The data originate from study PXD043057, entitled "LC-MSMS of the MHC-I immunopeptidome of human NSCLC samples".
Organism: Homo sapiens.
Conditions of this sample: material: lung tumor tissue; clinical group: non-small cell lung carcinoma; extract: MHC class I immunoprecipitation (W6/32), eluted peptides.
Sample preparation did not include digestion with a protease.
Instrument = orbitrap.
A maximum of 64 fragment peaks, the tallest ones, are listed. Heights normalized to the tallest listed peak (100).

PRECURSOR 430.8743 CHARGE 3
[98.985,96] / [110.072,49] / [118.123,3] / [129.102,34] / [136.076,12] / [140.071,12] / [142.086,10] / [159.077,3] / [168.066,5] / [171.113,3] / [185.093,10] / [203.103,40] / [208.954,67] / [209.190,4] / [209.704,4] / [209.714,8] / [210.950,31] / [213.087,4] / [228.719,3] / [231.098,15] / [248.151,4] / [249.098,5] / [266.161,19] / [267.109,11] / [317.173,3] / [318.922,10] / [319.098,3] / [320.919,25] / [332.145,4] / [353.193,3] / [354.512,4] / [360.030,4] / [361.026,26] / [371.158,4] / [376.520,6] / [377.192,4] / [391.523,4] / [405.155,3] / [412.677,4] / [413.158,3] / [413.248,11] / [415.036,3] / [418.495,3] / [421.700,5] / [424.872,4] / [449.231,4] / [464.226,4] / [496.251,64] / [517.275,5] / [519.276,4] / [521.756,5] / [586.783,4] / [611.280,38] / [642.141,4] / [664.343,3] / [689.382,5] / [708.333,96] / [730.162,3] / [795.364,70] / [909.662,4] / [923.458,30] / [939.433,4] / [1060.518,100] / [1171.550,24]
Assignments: immonium H at 110.072 | immonium Y at 136.076 | SP internal at 185.093 | a2 at 203.103 | b2-H2O at 213.087 | b2 at 231.098 | EH-H2O internal at 249.098 | HK internal at 266.161 | EH internal at 267.109 | HKS internal at 353.193 | p-H2O+++ at 424.872 | b4 at 496.251 | y9-H2O++ at 521.756 | y5 at 611.280 | y6 at 708.333 | b7 at 795.364 | y8 at 923.458 | y9 at 1060.518 | y10-H2O at 1171.550
Peptide call: TEHKSPDGRTY, 0.99
Mods: none | Molecular formula: C54H83N17O20 | Precursor error: +0.8 ppm | Explained intensity: 57% | Bonds covered: 6 of 10 | From protein: Pre-mRNA-processing factor 40 homolog A (PRPF40A, O75400) | Protein positions: 147-157 | Protein's organism: Homo sapiens | Neutral mass: 1289.601 Da